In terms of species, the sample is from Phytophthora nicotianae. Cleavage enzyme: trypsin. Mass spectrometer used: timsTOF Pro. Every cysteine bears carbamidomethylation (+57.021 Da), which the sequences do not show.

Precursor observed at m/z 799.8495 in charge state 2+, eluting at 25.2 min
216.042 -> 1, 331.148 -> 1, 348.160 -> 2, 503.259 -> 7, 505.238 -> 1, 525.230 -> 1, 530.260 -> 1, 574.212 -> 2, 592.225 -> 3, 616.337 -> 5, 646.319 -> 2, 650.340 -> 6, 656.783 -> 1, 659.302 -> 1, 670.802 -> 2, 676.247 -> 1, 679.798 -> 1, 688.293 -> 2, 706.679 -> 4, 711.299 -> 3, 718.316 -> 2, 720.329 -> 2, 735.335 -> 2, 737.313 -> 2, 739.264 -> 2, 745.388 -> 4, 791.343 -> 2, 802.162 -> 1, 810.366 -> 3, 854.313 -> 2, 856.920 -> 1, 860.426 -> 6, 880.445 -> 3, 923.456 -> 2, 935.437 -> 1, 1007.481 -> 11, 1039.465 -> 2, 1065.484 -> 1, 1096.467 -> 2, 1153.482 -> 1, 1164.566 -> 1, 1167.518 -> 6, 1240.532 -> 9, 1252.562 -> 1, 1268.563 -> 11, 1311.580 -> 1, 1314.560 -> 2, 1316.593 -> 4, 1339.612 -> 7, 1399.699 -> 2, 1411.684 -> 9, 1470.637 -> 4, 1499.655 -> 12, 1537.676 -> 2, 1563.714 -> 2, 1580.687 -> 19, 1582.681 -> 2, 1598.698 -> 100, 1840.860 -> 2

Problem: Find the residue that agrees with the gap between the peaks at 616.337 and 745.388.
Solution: The residue mass of glutamate (E) is 129.043, which matches the gap of 129.051.

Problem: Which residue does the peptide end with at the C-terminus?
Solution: Arginine, i.e. R.

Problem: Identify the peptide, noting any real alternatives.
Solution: VCATCFDEIGEAAR - 0.99

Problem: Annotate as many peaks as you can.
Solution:
mz,ion
331.148,b3+
503.259,y5+
574.212,b5-H2O+
592.225,b5+
616.337,y6+
745.388,y7+
791.343,prec-NH3++
854.313,b7+
860.426,y8+
1007.481,y9+
1096.467,b9+
1153.482,b10+
1167.518,y10+
1268.563,y11+
1339.612,y12+
1499.655,y13+
1598.698,prec+
Likely also present: DATASDDIDDIEYR, 2+, precursor 799.85. Ions: b7+ 676.247, y6+ 810.366, y7+ 923.456, y10+ 1240.532, y11+ 1311.580